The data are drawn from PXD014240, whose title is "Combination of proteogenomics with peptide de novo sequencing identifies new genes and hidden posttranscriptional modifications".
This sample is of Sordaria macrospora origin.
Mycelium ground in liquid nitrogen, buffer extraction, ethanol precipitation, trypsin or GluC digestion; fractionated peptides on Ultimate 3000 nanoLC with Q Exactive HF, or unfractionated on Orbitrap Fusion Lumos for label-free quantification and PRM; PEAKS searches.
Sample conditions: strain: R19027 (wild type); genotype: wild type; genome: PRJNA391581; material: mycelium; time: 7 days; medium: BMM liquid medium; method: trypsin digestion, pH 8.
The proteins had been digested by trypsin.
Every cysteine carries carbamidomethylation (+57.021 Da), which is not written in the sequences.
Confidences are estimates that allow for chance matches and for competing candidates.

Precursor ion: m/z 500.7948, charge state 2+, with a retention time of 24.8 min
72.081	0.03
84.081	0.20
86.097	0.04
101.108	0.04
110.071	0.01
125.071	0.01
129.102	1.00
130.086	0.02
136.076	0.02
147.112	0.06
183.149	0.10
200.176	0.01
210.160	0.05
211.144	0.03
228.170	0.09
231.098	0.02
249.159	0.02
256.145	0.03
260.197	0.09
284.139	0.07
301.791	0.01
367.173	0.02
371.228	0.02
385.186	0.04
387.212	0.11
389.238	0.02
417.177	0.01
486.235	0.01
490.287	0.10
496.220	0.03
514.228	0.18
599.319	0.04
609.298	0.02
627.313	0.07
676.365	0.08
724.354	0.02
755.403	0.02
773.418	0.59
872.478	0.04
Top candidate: KVPWTEIK - 99%
Modifications: none
Elemental formula: C48H77N11O12
Bonds covered: 7 of 7
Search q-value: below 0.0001
Residues whose order the peaks leave open: none
Fragment matches:
72.081	0.03 V immonium
84.081	0.20 K-17 immonium
86.097	0.04 L/I immonium
101.108	0.04 a_1
110.071	0.01 ?
125.071	0.01 ?
129.102	1.00 y_1-18
130.086	0.02 y_1-17
136.076	0.02 ?
147.112	0.06 y_1
183.149	0.10 ?
200.176	0.01 a_2
210.160	0.05 b_2-18
211.144	0.03 b_2-17
228.170	0.09 b_2
231.098	0.02 internal TE
249.159	0.02 ?
256.145	0.03 internal PW-28
260.197	0.09 y_2
284.139	0.07 internal PW
301.791	0.01 ?
367.173	0.02 internal PWT-18
371.228	0.02 y_3-18
385.186	0.04 internal PWT
387.212	0.11 y_6(2+)
389.238	0.02 y_3
417.177	0.01 internal WTE
486.235	0.01 ?
490.287	0.10 y_4
496.220	0.03 ?
514.228	0.18 internal PWTE
599.319	0.04 ?
609.298	0.02 ?
627.313	0.07 internal PWTEI
676.365	0.08 y_5
724.354	0.02 ?
755.403	0.02 y_6-18
773.418	0.59 y_6
872.478	0.04 y_7